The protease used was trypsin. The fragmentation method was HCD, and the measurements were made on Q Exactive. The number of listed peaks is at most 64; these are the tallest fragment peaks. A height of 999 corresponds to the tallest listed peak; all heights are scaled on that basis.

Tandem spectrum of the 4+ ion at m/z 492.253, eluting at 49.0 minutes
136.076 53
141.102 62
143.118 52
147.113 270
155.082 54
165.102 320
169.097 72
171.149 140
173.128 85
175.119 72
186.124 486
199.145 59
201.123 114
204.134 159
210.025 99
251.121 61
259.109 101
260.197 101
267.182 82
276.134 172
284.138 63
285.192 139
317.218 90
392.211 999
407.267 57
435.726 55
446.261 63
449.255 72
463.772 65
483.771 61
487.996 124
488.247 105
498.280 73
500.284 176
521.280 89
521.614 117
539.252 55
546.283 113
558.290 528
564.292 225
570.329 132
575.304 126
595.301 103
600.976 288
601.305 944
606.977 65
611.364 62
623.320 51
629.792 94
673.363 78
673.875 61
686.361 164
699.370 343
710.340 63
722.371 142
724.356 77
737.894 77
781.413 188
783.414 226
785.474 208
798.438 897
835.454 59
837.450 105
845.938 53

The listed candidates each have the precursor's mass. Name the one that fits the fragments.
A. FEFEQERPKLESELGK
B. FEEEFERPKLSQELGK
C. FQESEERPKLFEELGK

Answer: C

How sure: almost certain, 99%
Annotation: 147.113: y1 | 186.124: y2-18 | 204.134: y2 | 259.109: b2-17 | 276.134: b2 | 317.218: y3 | 446.261: y4 | 449.255: y11(3+) | 487.996: precursor-17(4+) | 488.247: precursor-17(4+) 13C | 521.280: y13(3+) | 521.614: y13(3+) 13C | 564.292: y14(3+) | 575.304: y5 | 606.977: y15(3+) | 722.371: y6 | 737.894: y12(2+) | 781.413: y13(2+) | 835.454: y7 | 845.938: y14(2+)